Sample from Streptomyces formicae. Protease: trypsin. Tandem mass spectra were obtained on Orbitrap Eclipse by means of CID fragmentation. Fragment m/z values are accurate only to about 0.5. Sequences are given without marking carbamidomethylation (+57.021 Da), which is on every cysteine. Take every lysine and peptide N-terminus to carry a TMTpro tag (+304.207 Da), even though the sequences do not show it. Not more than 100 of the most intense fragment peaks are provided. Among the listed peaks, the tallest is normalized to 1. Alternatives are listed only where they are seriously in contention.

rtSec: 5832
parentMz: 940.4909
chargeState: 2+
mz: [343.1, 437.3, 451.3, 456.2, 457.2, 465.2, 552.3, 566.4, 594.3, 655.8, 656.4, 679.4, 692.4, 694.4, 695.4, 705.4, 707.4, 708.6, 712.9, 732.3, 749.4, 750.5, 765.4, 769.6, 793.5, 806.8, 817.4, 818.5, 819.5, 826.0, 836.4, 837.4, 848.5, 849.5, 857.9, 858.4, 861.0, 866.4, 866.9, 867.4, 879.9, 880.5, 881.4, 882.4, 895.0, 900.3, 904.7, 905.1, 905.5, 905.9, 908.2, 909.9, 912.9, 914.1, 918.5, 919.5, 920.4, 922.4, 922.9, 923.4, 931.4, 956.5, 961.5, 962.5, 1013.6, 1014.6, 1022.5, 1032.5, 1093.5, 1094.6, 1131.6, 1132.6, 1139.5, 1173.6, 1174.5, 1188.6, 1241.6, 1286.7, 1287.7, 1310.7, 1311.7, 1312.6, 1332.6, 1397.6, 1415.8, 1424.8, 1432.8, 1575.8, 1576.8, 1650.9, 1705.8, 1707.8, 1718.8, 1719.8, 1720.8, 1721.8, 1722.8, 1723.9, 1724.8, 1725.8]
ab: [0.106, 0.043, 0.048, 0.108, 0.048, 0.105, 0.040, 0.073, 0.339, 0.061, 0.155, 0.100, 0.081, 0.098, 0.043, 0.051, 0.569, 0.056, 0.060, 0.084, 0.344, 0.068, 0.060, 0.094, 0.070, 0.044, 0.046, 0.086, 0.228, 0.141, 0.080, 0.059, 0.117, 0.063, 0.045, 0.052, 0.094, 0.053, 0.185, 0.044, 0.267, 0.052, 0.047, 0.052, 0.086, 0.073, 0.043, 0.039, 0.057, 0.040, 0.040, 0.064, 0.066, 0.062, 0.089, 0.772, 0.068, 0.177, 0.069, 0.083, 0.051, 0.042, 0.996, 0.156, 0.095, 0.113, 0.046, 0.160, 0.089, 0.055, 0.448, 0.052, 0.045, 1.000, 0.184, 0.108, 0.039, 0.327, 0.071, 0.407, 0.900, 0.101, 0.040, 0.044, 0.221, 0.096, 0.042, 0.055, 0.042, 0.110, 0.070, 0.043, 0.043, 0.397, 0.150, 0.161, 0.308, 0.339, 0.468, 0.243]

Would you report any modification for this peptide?
None.

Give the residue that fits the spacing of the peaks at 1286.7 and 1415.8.
The gap equals 129.1 and corresponds to glutamate (E), which has a residue mass of 129.0.

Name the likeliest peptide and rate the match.
CELPDLVGPFSWR
Assignment confidence: near certain, 99%

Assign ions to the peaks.
343.1 [y2-H2O] | 437.3 [a1] | 465.2 [b1] | 566.4 [a2] | 594.3 [b2] | 679.4 [a3] | 692.4 [y5] | 707.4 [b3] | 732.3 [y6-NH3] | 749.4 [y6] | 750.5 [y6 13C] | 848.5 [y7] | 849.5 [y7 13C] | 919.5 [b5] | 920.4 [b5 13C] | 961.5 [y8] | 962.5 [y8 13C] | 1014.6 [b6-H2O] | 1032.5 [b6] | 1131.6 [b7] | 1132.6 [b7 13C] | 1173.6 [y10] | 1174.5 [y10 13C] | 1188.6 [b8] | 1286.7 [y11] | 1287.7 [y11 13C] | 1415.8 [y12] | 1432.8 [b10] | 1705.8 [b12]

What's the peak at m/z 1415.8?
m/z 1415.8 represents y12, namely the last 12 residues (ELPDLVGPFSWR), charge 1+.

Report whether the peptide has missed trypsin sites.
Zero.

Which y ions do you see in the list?
y5, y6, y7, y8, y10, y11 and y12.

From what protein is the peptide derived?
Uncharacterized protein (KY5_6372, A0A291QHV7), residues 328 to 340.